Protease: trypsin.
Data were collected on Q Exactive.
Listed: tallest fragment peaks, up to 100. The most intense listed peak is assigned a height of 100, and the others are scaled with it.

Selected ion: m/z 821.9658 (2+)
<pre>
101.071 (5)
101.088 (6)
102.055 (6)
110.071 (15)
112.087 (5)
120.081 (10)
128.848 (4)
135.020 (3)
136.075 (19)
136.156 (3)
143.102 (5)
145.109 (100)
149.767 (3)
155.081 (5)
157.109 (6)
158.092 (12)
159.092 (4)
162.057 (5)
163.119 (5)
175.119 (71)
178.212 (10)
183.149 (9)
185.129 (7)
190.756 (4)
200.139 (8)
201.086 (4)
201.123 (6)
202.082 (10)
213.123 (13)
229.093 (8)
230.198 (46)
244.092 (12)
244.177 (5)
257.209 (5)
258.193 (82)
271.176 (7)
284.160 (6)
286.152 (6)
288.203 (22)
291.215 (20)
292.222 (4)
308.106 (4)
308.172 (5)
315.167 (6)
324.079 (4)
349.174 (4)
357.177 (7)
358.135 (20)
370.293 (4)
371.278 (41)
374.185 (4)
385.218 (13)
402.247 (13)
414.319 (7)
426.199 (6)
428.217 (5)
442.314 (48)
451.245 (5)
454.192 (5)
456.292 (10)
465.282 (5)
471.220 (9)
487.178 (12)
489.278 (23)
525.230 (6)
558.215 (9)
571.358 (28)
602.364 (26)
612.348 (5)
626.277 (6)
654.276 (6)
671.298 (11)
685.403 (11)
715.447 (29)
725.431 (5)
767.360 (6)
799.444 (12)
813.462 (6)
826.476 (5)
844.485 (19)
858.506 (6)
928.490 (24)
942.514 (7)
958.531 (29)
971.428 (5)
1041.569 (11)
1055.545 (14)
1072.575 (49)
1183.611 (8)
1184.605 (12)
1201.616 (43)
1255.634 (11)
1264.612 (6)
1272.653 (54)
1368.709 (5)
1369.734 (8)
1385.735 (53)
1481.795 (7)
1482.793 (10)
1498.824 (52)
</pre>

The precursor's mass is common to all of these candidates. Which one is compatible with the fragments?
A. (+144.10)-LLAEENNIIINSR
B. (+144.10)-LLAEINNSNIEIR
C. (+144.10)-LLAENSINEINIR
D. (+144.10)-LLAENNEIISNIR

Choice D ((+144.10)-LLAENNEIISNIR). Matched b and y ions by option: 14 for A, 10 for B, 13 for C and 20 for D.

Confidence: very high, 99%
Marked peaks: 175.119 is y1 | 288.203 is y2 | 402.247 is y3 | 489.278 is y4 | 602.364 is y5 | 715.447 is y6 | 844.485 is y7 | 958.531 is y8 | 1072.575 is y9 | 1201.616 is y10 | 1272.653 is y11 | 1385.735 is y12 | 258.193 is b1 | 371.278 is b2 | 442.314 is b3 | 571.358 is b4 | 685.403 is b5 | 799.444 is b6 | 928.490 is b7 | 1041.569 is b8 | 157.109 is y1-H2O | 158.092 is y1-NH3 | 271.176 is y2-NH3 | 385.218 is y3-NH3 | 826.476 is y7-H2O | 1055.545 is y9-NH3 | 1183.611 is y10-H2O | 1255.634 is y11-NH3 | 1368.709 is y12-NH3 | 230.198 is a1 | 414.319 is a3 | 185.129 is int LA | 201.086 is int AE | 201.123 is int IS | 202.082 is int SN | 229.093 is int NN | 244.092 is int EN | 315.167 is int ISN | 357.177 is int NEI | 358.135 is int ENN | 428.217 is int LAEN | 471.220 is int NNEI | 487.178 is int ENNE | 102.055 is imm. E | 112.087 is imm. R-NH3 | 145.109 is tag ion | 1184.605 is y10-H2O M+1